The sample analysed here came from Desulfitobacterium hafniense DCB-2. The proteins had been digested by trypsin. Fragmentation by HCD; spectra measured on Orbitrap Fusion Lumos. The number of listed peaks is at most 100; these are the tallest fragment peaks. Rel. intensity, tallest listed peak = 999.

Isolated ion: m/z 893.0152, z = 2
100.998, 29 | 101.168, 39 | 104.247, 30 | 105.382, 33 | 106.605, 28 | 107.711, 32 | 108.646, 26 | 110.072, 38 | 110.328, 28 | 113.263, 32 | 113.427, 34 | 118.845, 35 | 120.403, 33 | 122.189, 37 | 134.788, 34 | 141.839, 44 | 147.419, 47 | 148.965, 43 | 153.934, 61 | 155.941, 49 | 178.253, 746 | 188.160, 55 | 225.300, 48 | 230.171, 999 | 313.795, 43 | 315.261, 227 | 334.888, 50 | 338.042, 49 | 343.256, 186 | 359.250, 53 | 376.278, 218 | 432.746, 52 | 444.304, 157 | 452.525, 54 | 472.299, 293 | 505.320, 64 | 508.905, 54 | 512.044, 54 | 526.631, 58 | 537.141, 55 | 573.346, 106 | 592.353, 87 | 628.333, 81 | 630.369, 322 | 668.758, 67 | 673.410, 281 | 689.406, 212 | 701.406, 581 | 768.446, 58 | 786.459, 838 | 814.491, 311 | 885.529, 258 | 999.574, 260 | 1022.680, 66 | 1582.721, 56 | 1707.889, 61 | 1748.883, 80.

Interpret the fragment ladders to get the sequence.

Converting the precursor at m/z 893.0152 (2+) to neutral mass gives 1784.016 Da.

The y series goes from the C-terminus, and its starting value is water plus a proton (19.018):
y1 376.278: +357.260 = K(+229.16)
y2 505.320: +129.042 = E
y3 592.353: +87.033 = S
y4 689.406: +97.053 = P
y5 786.459: +97.053 = P
MH+ minus the last y ion: 998.56 = a gap that this step does not resolve

b ladder as read from the N-terminus, with a proton (1.007) as the base:
b1 343.256: +342.249 = L/I with the terminal +229.16
b2 472.299: +129.043 = E
b3 573.346: +101.047 = T
b4 630.369: +57.023 = G
b5 701.406: +71.037 = A
b6 814.491: +113.085 = L/I
b7 885.529: +71.038 = A
b8 999.574: +114.045 = N

Match: [TMT6plex]-IETGAIANPPSEK[TMT6plex], calculated mass 1784.009 Da. Caveat: nothing in these steps tells L from I.

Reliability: near certain
Annotated peaks:
230.171	whole tag
315.261	a1
343.256	b1
359.250	y1-NH3
376.278	y1
444.304	a2
472.299	b2
505.320	y2
573.346	b3
592.353	y3
630.369	b4
673.410	a5
689.406	y4
701.406	b5
768.446	y5-H2O
786.459	y5
814.491	b6
885.529	b7
999.574	b8